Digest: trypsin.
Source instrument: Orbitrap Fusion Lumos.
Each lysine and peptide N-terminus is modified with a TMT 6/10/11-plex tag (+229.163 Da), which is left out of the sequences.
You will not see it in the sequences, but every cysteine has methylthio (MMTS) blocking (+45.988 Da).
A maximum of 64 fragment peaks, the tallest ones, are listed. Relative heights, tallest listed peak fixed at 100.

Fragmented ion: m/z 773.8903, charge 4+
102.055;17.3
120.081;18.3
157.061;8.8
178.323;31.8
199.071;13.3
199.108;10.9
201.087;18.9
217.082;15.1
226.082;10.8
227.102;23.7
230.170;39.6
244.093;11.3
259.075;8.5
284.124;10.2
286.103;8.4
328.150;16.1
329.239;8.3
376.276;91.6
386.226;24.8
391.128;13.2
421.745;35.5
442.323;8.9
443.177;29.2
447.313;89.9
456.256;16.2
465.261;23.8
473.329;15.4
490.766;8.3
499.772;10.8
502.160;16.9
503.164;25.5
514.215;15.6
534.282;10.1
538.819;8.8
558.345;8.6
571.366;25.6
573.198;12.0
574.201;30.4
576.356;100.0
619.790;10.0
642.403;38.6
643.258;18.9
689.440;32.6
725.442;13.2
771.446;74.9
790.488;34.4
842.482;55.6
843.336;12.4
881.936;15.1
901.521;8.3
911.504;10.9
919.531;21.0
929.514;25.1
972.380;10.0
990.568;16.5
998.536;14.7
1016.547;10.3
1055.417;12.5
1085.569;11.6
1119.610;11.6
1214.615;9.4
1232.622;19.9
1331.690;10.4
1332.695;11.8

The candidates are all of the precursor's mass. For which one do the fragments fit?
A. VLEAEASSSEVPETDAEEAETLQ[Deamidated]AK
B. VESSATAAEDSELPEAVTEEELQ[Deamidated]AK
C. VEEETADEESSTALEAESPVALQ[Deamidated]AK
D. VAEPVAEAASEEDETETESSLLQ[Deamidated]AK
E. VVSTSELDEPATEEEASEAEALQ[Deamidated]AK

The answer is A. Matches (b and y ions) = 18 for A, 5 for B, 5 for C, 6 for D and 5 for E.

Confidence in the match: 99%
Matched peaks: 102.055 (immonium E), 199.071 (int(SE-H2O)), 199.108 (int(PE-CO)), 201.087 (int(EA)), 217.082 (int(SE)), 227.102 (int(PE)), 230.170 (tag ion), 328.150 (int(PET)), 329.239 (b1), 376.276 (y1), 442.323 (b2), 443.177 (int(PETD)), 447.313 (y2), 514.215 (int(PETDA)), 558.345 (y3-H2O), 571.366 (b3), 576.356 (y3), 642.403 (b4), 643.258 (int(PETDAE)), 689.440 (y4), 771.446 (b5), 790.488 (y5), 842.482 (b6), 901.521 (y6-H2O), 911.504 (b7-H2O), 919.531 (y6), 929.514 (b7), 990.568 (y7), 998.536 (b8-H2O), 1016.547 (b8), 1085.569 (b9-H2O), 1119.610 (y8), 1214.615 (b10-H2O), 1232.622 (b10), 1331.690 (b11), 1332.695 (b11 isotope)